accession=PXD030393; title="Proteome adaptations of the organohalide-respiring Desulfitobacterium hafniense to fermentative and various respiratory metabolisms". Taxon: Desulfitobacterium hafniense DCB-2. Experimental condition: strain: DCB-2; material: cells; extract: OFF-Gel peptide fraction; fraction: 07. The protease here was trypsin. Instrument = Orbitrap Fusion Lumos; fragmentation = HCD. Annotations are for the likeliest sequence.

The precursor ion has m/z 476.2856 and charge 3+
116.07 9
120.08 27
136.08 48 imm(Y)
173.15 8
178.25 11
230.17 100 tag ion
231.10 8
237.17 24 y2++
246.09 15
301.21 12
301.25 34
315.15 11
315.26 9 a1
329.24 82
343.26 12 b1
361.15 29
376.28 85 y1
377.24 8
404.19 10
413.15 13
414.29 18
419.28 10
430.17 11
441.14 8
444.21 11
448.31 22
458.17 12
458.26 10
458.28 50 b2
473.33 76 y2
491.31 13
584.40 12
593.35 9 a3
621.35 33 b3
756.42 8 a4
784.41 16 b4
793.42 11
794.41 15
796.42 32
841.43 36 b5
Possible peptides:
#1 [+229.1629]-LDYYGLPK[+229.1629] - 0.99
Chemical formula: C63[13C]8H109N11[15N]2O17 | Error: +5.3 ppm | Species: Desulfitobacterium hafniense | Observed mass: 1425.835 Da | Order taken from the database: none